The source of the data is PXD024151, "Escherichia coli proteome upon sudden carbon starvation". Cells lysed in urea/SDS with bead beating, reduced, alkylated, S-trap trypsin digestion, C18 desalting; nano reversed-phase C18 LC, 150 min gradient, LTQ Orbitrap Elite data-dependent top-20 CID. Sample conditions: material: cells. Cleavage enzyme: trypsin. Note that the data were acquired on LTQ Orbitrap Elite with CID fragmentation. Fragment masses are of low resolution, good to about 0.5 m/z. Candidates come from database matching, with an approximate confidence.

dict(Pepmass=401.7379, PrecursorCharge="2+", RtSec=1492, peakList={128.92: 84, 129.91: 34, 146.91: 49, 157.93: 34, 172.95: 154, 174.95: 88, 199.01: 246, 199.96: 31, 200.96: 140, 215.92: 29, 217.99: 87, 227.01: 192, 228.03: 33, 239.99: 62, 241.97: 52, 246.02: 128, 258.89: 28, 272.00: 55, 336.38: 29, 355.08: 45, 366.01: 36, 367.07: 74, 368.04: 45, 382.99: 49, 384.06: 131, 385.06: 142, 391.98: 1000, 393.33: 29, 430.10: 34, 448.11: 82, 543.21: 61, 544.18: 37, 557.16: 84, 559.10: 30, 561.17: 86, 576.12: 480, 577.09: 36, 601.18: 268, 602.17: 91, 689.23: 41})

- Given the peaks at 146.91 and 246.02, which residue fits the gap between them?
  The residue matching the gap of 99.11 is valine (V), residue mass 99.07.

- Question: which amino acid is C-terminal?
  K, lysine.

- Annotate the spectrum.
  146.91: y1 +K; 246.02: y2 +V; 448.11: y4 +SD; 576.12: y5 +Q; 689.23: y6 +L; 227.01: b2 +LL; 355.08: b3 +Q; 557.16: b5 +SD; 128.92: y1-H2O; 430.10: y4-H2O; 559.10: y5-NH3; 199.01: a2; 577.09: y5 13C

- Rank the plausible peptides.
  LLQSDVK
How sure: 0.99
Not ruled out: none in contention

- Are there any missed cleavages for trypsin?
  None were missed.

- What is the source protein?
  Transcription-repair-coupling factor (mfd, P30958), residues 713 to 719.

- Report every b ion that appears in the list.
  b2, b3 and b5.